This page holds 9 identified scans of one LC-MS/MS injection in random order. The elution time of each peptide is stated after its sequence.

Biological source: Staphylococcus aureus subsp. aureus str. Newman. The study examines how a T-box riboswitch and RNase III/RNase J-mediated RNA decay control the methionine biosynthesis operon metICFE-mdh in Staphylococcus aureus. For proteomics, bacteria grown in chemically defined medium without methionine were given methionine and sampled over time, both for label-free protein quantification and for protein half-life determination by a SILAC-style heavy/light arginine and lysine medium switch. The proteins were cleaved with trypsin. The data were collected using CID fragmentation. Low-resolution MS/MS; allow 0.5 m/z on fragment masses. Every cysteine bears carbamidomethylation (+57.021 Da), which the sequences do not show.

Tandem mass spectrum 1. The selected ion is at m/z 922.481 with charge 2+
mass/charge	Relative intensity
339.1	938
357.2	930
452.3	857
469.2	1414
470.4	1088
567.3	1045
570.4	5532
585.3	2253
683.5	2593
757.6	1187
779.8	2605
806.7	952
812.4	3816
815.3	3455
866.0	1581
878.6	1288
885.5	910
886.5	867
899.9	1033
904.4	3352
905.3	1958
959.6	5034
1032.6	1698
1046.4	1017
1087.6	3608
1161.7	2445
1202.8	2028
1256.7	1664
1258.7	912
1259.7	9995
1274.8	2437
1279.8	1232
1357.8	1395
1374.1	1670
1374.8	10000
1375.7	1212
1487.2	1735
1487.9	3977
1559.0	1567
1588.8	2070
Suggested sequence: ITAALDGDQFEITNVTK[+8.0142] (firm, 99%)
Assigned peaks: 1374.8 = y12; 1259.7 = y11; 570.4 = y5; 959.6 = y8; 1487.9 = y13; 812.4 = y7; 1087.6 = y9; 815.3 = y15 2+; 683.5 = y6; 1161.7 = b11; 1274.8 = b12; 585.3 = b6; 1588.8 = b15; 1202.8 = y10; 1032.6 = b10; 1256.7 = b12-H2O; 866.0 = y16 2+; 1559.0 = y14; 469.2 = y4; 1357.8 = b13-H2O or y12-NH3; 757.6 = b8; 567.3 = b6-H2O; 806.7 = y15-H2O 2+; 357.2 = b4; 885.5 = b9; 452.3 = b5-H2O or y4-NH3
Eluted at 102.1 min

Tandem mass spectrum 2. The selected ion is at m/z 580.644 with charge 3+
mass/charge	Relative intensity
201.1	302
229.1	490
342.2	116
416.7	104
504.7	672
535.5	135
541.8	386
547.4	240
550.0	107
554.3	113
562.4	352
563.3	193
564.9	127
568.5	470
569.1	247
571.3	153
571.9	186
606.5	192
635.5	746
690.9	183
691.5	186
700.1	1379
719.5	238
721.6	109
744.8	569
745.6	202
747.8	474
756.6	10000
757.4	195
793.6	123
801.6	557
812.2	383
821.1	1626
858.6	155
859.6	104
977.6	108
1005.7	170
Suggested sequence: VELENGHEILAHVSGK[+8.0142] (firm, 99%)
Assigned peaks: 756.6 = y14 2+; 821.1 = y15 2+; 700.1 = y13 2+; 635.5 = y12 2+; 229.1 = b2; 812.2 = y15-H2O 2+; 201.1 = a2; 719.5 = y7
Eluted at 70.9 min

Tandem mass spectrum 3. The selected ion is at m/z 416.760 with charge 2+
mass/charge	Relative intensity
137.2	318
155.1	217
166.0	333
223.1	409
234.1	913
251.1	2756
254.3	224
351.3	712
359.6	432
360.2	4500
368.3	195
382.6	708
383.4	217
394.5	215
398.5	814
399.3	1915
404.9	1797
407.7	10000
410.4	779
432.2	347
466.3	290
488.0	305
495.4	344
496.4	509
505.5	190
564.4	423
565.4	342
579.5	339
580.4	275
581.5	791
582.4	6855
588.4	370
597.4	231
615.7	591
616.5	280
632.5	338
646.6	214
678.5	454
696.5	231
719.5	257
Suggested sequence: IHSINIK[+8.0142] (firm, 99%)
Assigned peaks: 407.7 = precursor-H2O 2+; 582.4 = y5; 360.2 = y6 2+; 251.1 = b2; 234.1 = b2-NH3; 678.5 = b6; 564.4 = y5-H2O; 223.1 = a2; 495.4 = y4; 137.2 = y1-H2O; 719.5 = y6; 155.1 = y1
Eluted at 28.3 min

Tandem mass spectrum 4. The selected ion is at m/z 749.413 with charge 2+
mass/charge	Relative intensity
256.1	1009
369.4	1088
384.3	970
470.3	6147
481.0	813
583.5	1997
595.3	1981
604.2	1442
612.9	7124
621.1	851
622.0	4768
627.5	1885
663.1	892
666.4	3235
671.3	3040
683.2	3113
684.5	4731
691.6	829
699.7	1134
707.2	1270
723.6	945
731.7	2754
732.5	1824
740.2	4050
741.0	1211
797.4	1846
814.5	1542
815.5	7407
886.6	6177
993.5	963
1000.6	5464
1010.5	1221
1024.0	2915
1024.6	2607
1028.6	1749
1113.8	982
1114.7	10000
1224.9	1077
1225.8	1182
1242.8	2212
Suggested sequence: VGVQNNAMTITLTK[+8.0142] (firm, 99%)
Assigned peaks: 1114.7 = y10; 815.5 = y7; 886.6 = y8; 470.3 = y4; 1000.6 = y9; 622.0 = y11 2+; 684.5 = y6; 740.2 = precursor-H2O 2+; 666.4 = b7-NH3 or y6-H2O; 671.3 = y12 2+; 1242.8 = y11; 583.5 = y5; 595.3 = b6-NH3; 797.4 = b8-NH3; 1028.6 = b10; 814.5 = b8; 1010.5 = b10-H2O; 369.4 = y3; 256.1 = y2 or b3; 384.3 = b4
Eluted at 76.1 min

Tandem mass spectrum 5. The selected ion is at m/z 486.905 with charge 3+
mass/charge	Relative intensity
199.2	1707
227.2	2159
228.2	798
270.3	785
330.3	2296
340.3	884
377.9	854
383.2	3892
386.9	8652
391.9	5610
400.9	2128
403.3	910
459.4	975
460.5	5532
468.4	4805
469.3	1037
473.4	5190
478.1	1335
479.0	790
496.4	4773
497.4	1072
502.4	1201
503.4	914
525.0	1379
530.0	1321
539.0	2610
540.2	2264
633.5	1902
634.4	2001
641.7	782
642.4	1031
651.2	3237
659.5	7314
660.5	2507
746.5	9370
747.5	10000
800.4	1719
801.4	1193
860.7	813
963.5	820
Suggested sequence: GTEHDPYYLLDK[+8.0142] (firm, 99%)
Assigned peaks: 659.5 = y5; 460.5 = y7 2+; 473.4 = b8-H2O 2+; 496.4 = y4; 383.2 = y3; 651.2 = y10 2+; 539.0 = b9 2+; 660.5 = y5 isotope; 330.3 = y5 2+; 400.9 = b7 2+; 800.4 = b7; 530.0 = b9-H2O 2+; 497.4 = y4 isotope; 963.5 = b8; 641.7 = y10-H2O 2+
Eluted at 73.8 min

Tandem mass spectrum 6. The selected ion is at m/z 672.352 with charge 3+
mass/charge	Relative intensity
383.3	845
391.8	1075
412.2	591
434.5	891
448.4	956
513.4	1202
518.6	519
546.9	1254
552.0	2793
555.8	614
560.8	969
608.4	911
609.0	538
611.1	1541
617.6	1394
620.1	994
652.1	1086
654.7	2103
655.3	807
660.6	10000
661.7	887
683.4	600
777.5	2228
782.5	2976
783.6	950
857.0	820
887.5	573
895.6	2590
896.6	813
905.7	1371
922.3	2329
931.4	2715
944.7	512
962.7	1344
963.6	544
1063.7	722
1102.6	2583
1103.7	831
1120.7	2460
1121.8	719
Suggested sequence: FHNGINVIGTGQTYTSGIK[+8.0142] (firm, 99%)
Assigned peaks: 782.5 = b7; 552.0 = y11-H2O 2+; 931.4 = b18 2+; 895.6 = b8; 1102.6 = y11-H2O; 1120.7 = y11; 777.5 = y7; 611.1 = b12-H2O 2+; 617.6 = y12 2+; 905.7 = y8; 962.7 = y9; 546.9 = b11-H2O 2+; 513.4 = y5; 391.8 = b7 2+; 620.1 = b12 2+; 560.8 = y11 2+; 448.4 = b8 2+; 783.6 = b7 isotope; 1103.7 = y11-H2O isotope; 857.0 = y17-H2O 2+; 896.6 = b8 isotope; 1063.7 = y10; 1121.8 = y11 isotope; 555.8 = b11 2+; 683.4 = b6; 412.2 = y4; 887.5 = y8-H2O; 963.6 = y9 isotope; 518.6 = b10-H2O 2+
Eluted at 72.5 min

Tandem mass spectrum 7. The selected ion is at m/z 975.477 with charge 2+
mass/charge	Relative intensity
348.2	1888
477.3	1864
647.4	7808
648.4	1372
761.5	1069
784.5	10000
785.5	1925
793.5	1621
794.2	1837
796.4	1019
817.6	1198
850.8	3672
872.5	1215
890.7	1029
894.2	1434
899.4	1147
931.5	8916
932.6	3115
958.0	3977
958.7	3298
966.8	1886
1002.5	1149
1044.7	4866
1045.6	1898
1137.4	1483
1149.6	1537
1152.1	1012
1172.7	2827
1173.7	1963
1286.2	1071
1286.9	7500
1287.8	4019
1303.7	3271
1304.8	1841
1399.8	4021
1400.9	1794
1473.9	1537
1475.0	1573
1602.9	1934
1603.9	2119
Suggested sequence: YSNWLNQLFHGIEYR[+10.0083] (firm, 99%)
Assigned peaks: 784.5 = y6; 931.5 = y7; 647.4 = y5; 1286.9 = y10; 1044.7 = y8; 1399.8 = y11; 1287.8 = y10 isotope; 850.8 = y13 2+; 1303.7 = b10; 932.6 = y7 isotope; 1172.7 = y9; 1603.9 = b13 isotope; 1173.7 = y9 isotope; 1602.9 = b13; 785.5 = y6 isotope; 1045.6 = y8 isotope; 348.2 = b3-NH3; 966.8 = precursor-H2O 2+; 477.3 = y3; 1304.8 = b10 isotope; 1400.9 = y11 isotope; 1475.0 = b12 isotope; 1149.6 = b9-NH3; 1473.9 = b12; 894.2 = y14 2+; 648.4 = y5 isotope; 1002.5 = b8-NH3; 761.5 = b6-NH3
Eluted at 135.7 min

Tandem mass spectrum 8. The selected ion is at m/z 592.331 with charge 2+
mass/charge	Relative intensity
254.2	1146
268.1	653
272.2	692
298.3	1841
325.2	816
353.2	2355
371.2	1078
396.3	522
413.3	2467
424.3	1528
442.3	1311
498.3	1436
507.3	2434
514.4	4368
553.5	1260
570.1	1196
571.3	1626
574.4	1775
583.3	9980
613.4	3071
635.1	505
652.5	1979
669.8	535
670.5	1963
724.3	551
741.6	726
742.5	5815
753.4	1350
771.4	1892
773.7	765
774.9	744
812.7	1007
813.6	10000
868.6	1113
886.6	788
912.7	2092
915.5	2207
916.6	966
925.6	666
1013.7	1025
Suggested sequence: GLTVAEVTDLR[+10.0083] (firm, 99%)
Assigned peaks: 813.6 = y7; 583.3 = precursor-H2O 2+; 742.5 = y6; 514.4 = y4; 613.4 = y5; 413.3 = y3; 507.3 = y9 2+; 353.2 = b4-H2O; 912.7 = y8; 652.5 = b7-H2O; 670.5 = b7; 771.4 = b8; 298.3 = y2; 571.3 = b6; 424.3 = b5-H2O; 753.4 = b8-H2O; 442.3 = b5; 553.5 = b6-H2O; 254.2 = b3-H2O; 868.6 = b9-H2O; 371.2 = b4; 1013.7 = y9; 886.6 = b9; 272.2 = b3; 724.3 = y6-H2O; 396.3 = y3-NH3
Eluted at 87.2 min

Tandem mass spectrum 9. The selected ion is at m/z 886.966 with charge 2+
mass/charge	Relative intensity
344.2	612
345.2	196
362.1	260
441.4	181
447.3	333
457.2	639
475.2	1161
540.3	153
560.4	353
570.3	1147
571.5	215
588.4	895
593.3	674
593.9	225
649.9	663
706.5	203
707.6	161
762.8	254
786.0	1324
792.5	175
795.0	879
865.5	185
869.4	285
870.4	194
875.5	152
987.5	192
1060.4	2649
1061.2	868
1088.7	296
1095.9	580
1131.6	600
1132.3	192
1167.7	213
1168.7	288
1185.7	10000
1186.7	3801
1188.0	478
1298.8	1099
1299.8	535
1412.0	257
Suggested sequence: FTIIIPTCNNEATIR[+10.0083] (firm, 99%)
Assigned peaks: 1185.7 = y10; 1186.7 = y10 isotope; 1060.4 = b9; 475.2 = b4; 570.3 = b5-H2O; 1298.8 = y11; 588.4 = b5; 593.3 = y10 2+; 649.9 = y11 2+; 457.2 = b4-H2O; 344.2 = b3-H2O; 1299.8 = y11 isotope; 560.4 = a5; 447.3 = a4; 1088.7 = y9; 1168.7 = y10-NH3; 362.1 = b3; 1412.0 = y12; 762.8 = y13 2+; 571.5 = b5-H2O isotope; 1167.7 = y10-H2O; 706.5 = y12 2+
Eluted at 102.2 min